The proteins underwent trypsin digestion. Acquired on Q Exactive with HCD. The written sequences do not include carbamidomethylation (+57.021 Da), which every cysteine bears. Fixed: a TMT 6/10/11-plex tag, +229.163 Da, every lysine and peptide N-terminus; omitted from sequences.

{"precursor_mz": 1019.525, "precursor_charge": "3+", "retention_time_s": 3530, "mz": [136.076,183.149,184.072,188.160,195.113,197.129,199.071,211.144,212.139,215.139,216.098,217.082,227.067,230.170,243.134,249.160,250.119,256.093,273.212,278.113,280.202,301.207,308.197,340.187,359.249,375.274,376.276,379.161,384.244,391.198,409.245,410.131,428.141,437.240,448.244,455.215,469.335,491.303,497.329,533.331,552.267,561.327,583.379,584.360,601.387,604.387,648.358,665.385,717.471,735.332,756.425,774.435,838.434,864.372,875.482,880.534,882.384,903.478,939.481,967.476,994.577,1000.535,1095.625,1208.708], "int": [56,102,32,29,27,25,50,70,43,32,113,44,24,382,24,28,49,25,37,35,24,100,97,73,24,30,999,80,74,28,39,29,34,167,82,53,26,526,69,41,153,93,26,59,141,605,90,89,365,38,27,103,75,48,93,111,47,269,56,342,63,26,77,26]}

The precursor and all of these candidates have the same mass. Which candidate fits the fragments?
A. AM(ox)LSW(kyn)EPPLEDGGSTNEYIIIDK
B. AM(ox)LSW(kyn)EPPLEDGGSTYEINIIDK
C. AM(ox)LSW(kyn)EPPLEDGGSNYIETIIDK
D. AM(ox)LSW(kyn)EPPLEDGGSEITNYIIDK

The answer is D.

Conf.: highly likely
Ions assigned: 376.276: y1 | 491.303: y2 | 604.387: y3 | 717.471: y4 | 880.534: y5 | 994.577: y6 | 1095.625: y7 | 1208.708: y8 | 301.207: b1 | 448.244: b2 | 561.327: b3 | 648.358: b4 | 838.434: b5 | 967.476: b6 | 359.249: y1-NH3 | 939.481: y15-H2O 2+ | 384.244: b2-CH4SO | 497.329: b3-CH4SO | 584.360: b4-CH4SO | 774.435: b5-CH4SO | 903.478: b6-CH4SO | 1000.535: b7-CH4SO | 273.212: a1 | 533.331: a3 | 183.149: PL-CO internal | 195.113: PP internal | 197.129: IT-H2O internal | 199.071: SE-H2O internal | 211.144: PL internal | 215.139: IT internal | 216.098: TN internal | 217.082: SE internal | 243.134: LE internal | 250.119: SW(kyn)-CO internal | 278.113: SW(kyn) internal | 308.197: PPL internal | 340.187: PLE internal | 379.161: TNY internal | 391.198: LSW(kyn) internal | 437.240: EPPL internal | 455.215: PLED internal | 552.267: PPLED internal | 136.076: immonium Y | 230.170: whole tag